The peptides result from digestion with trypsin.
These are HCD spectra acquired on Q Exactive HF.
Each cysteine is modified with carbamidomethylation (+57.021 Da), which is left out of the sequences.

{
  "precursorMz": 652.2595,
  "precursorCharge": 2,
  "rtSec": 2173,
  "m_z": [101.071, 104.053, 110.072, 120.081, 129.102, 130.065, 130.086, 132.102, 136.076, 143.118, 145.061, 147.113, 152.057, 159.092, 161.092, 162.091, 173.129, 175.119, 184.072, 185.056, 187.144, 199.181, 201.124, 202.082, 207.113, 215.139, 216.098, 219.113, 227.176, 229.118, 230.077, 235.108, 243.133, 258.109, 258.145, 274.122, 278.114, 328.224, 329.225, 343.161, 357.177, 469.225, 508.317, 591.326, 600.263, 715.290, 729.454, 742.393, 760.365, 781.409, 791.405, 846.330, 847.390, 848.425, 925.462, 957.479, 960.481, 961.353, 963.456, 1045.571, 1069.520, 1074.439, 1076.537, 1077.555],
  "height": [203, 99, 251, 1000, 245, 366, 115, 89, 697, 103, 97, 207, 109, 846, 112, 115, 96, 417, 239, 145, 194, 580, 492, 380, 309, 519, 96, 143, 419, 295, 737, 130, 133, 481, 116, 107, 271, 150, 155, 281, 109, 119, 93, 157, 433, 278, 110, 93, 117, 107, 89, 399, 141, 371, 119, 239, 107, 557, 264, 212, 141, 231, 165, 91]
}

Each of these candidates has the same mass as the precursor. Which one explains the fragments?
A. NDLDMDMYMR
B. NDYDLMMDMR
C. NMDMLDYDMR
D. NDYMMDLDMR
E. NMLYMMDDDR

Best fit: A
Count of matched b and y ions: 9 for A, 3 for B, 1 for C, 3 for D and 1 for E.

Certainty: 99%
Fragment assignments: 104.05 (imm. M); 136.08 (imm. Y); 175.12 (y1); 202.08 (a2); 230.08 (b2); 343.16 (b3); 469.23 (y3); 600.26 (y4); 715.29 (y5); 846.33 (y6); 961.35 (y7); 1074.44 (y8)